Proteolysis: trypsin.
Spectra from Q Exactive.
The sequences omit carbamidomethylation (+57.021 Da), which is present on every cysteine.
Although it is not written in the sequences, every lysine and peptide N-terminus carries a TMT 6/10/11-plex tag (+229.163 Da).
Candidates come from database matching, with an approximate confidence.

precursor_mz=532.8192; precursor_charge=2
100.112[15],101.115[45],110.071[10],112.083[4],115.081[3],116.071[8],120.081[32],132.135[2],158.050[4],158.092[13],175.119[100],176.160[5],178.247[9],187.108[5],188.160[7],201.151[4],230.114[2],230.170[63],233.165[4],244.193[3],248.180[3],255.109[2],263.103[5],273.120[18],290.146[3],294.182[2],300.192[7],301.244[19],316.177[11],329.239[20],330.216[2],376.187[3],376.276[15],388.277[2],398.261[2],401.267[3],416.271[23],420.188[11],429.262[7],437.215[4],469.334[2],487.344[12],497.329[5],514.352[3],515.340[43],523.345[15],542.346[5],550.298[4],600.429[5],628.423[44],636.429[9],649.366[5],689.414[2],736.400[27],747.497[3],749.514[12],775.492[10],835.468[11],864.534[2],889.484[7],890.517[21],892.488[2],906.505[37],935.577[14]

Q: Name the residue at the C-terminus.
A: Arginine [R].

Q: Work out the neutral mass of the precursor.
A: It is 1063.624 Da, since (m/z − 1.00728) × 2 gives that value.

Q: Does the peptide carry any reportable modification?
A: No reportable modification.

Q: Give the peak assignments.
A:
y1 +R: 175.12
y2 +D: 290.15
y3 +F: 437.22
y4 +L: 550.30
y5 +V: 649.37
y6 +S: 736.40
b1 +V: 329.24
b2 +S: 416.27
b3 +V: 515.34
b4 +L: 628.42
b5 +F: 775.49
b6 +D: 890.52
y1-NH3: 158.09
y2-NH3: 273.12
y3-NH3: 420.19
b2-H2O: 398.26
b3-H2O: 497.33
a1: 301.24
a2: 388.28
a3: 487.34
a4: 600.43
a5: 747.50
int(SV): 187.11
int(FD): 263.10
int(SVL): 300.19
int(LFD): 376.19
immonium F: 120.08
whole tag: 230.17

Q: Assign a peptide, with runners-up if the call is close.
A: VSVLFDR - 0.99